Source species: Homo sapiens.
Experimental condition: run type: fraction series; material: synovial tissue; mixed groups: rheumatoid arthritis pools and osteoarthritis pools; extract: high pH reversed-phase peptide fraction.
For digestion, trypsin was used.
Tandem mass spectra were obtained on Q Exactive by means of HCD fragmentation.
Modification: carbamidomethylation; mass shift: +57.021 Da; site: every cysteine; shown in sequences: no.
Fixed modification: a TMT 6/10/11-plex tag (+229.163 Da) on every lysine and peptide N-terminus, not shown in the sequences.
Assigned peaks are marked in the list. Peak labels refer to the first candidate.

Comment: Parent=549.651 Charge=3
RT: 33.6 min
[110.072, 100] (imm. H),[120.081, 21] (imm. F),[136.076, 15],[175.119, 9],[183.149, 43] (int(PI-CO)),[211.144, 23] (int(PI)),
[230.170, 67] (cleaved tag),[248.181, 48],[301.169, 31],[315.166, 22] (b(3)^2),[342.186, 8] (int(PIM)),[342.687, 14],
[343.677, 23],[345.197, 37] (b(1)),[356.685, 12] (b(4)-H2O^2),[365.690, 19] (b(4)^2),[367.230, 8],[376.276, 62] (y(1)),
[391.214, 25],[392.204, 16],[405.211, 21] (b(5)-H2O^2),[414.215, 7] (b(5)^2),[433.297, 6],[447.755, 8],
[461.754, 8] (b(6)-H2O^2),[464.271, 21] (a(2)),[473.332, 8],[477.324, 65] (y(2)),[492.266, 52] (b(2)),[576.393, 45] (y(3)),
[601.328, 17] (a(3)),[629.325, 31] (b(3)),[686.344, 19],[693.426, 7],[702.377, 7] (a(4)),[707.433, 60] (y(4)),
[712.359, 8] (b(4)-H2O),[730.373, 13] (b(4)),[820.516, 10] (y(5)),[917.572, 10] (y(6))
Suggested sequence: DFHTPIMVTK
Match confidence: almost certain
Chemical formula: C70[13C]8H125N15[15N]2O19S
Theoretical neutral mass: 1645.9267 Da
Backbone bonds with an ion: 9 of 9
Protein: PDZ and LIM domain protein 2 (PDLIM2, Q96JY6)
Precursor neutral mass: 1645.931 Da
Order not shown by the fragments: none